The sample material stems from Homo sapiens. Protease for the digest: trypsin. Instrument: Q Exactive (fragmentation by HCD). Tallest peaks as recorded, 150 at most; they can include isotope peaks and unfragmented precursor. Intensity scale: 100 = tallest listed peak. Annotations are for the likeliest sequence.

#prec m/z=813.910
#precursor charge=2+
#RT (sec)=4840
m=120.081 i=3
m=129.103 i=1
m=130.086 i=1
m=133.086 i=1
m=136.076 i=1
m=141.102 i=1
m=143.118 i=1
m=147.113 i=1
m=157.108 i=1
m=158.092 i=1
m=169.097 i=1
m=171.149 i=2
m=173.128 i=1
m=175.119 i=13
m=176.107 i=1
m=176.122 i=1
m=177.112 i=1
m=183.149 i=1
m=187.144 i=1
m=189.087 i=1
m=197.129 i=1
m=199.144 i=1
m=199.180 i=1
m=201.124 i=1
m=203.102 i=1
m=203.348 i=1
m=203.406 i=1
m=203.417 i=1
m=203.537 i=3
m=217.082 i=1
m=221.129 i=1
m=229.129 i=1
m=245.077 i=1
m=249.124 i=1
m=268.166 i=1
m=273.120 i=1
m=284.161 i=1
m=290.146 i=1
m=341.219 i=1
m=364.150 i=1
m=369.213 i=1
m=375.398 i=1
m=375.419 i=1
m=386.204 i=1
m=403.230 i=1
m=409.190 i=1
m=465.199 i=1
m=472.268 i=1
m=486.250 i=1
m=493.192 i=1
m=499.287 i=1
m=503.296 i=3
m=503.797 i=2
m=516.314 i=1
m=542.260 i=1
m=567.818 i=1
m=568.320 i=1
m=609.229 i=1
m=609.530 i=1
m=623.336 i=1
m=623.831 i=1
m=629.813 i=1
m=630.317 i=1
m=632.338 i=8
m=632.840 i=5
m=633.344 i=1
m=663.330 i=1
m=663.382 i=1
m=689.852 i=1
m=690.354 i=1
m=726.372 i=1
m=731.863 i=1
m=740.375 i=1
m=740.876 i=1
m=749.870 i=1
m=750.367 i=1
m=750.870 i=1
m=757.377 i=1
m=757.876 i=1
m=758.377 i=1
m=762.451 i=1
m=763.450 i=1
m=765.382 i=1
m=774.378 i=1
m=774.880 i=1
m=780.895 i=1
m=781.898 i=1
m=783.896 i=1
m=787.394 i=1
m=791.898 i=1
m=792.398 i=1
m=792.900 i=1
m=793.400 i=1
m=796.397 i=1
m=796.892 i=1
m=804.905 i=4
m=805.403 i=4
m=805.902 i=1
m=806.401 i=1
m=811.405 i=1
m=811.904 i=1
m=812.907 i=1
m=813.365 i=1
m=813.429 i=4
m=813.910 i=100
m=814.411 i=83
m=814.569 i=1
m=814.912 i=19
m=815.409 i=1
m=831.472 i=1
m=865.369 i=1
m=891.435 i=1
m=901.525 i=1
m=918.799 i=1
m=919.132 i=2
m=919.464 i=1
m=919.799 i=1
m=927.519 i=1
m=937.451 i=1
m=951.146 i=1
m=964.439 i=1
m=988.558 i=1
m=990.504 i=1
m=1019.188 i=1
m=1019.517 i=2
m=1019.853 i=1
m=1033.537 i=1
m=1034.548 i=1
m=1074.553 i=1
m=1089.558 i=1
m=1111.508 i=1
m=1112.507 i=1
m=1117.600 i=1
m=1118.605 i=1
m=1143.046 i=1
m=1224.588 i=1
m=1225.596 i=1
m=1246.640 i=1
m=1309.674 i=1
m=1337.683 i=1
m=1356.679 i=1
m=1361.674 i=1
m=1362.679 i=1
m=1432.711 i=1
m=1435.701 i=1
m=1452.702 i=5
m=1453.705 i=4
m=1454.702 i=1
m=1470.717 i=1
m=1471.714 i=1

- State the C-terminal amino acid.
  Arginine (R)

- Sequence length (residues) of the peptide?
  A total of 13 residues.

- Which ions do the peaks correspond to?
  175.119 = y1 +R | 290.146 = y2 +D | 403.230 = y3 +L | 516.314 = y4 +L | 663.382 = y5 +F | 762.451 = y6 +V | 503.296 = y8 2+ +SR | 567.818 = y9 2+ +E | 632.338 = y10 2+ +E | 689.852 = y11 2+ +D | 740.375 = y12 2+ +T | 249.124 = b2 +FT | 364.150 = b3 +D | 493.192 = b4 +E | 865.369 = b7 +ESR | 964.439 = b8 +V | 1111.508 = b9 +F | 1224.588 = b10 +L | 1337.683 = b11 +L | 1452.702 = b12 +D | 157.108 = y1-H2O | 158.092 = y1-NH3 | 273.120 = y2-NH3 | 386.204 = y3-NH3 | 499.287 = y4-NH3 | 901.525 = y7-NH3 | 988.558 = y8-NH3 | 1117.600 = y9-NH3 | 1246.640 = y10-NH3 | 623.336 = y10-H2O 2+ | 1361.674 = y11-NH3 | 731.863 = y12-NH3 2+ | 221.129 = a2 | 465.199 = a4 | 1309.674 = a11 | 804.905 = p-H2O 2+ | 813.910 = p 2+ | 189.087 = internal-TD-CO | 217.082 = internal-TD | 245.077 = internal-DE | 120.081 = immonium F | 176.122 = y1 M+1 | 503.797 = y8 2+ M+1 | 568.320 = y9 2+ M+1 | 632.840 = y10 2+ M+1 | 633.344 = y10 2+ M+2 | 690.354 = y11 2+ M+1 | 740.876 = y12 2+ M+1 | 763.450 = y6 M+1 | 805.403 = p-H2O 2+ M+1 | 805.902 = p-H2O 2+ M+2 | 806.401 = p-H2O 2+ M+3 | 814.411 = p 2+ M+1 | 814.912 = p 2+ M+2 | 815.409 = p 2+ M+3 | 1112.507 = b9 M+1 | 1118.605 = y9-NH3 M+1 | 1225.596 = b10 M+1 | 1362.679 = y11-NH3 M+1 | 1453.705 = b12 M+1 | 1454.702 = b12 M+2

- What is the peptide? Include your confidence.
  * FTDEESRVFLLDR | firm

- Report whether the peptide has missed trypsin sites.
  Missed cleavages: 1; C-terminal to R7.